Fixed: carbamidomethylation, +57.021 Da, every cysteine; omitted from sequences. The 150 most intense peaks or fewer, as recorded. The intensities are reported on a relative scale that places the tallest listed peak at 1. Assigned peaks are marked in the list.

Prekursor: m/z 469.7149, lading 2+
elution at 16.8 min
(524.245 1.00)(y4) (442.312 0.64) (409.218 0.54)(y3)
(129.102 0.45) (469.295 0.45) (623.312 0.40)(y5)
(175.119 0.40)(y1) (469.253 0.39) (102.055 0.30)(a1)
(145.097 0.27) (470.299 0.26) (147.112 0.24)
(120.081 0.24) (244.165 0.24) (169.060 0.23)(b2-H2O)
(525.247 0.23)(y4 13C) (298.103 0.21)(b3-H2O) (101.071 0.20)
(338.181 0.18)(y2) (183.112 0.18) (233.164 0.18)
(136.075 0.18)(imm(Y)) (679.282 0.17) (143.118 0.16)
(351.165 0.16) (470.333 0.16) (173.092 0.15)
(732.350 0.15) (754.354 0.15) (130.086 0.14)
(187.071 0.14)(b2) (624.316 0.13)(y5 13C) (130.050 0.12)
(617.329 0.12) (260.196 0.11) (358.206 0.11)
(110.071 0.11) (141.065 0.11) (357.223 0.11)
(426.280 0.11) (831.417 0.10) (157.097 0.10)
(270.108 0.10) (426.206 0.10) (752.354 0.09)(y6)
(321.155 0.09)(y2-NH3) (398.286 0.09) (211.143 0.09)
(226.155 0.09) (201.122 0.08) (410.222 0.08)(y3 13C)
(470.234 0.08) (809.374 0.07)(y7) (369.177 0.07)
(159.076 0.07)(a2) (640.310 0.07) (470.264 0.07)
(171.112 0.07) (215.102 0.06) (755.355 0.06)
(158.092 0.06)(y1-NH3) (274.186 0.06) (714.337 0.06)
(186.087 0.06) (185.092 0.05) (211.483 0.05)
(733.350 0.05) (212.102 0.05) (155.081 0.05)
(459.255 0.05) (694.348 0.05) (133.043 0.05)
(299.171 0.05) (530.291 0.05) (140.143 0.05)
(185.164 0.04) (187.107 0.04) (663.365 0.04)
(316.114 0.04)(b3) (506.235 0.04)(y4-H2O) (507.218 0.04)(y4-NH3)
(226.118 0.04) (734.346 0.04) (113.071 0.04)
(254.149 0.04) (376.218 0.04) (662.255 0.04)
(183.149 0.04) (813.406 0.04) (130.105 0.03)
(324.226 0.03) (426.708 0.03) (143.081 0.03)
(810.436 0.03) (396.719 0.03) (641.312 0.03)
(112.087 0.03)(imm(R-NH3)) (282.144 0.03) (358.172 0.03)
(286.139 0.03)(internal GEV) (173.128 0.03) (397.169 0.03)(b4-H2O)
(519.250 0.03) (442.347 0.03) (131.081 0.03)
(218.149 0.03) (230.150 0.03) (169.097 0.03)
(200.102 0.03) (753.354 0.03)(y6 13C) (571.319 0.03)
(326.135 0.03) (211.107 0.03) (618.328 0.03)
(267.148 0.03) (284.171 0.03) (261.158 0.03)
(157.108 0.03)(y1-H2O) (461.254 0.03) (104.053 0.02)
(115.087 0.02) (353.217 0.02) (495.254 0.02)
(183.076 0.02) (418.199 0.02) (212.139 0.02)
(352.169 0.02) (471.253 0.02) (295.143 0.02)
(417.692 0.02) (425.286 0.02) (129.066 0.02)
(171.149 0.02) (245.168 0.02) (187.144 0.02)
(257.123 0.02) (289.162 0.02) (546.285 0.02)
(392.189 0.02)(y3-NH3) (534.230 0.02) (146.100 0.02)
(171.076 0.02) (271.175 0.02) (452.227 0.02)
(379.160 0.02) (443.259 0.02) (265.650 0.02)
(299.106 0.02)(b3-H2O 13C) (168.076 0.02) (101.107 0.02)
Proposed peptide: EGEVDAYR - firm, 99%
Molecular formula: C39H59N11O16 | Precursor error: +1.2 ppm | Intensity explained: 33% | Bonds covered: 7 of 7 | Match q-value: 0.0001 | Order taken from the database: none

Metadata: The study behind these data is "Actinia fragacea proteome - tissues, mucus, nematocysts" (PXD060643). Organism of origin: Actinia fragacea. Sample details: material: nematocysts; extract: SDT buffer protein extract, trypsin digest. Protease used: trypsin. Which instrument? Q Exactive HF.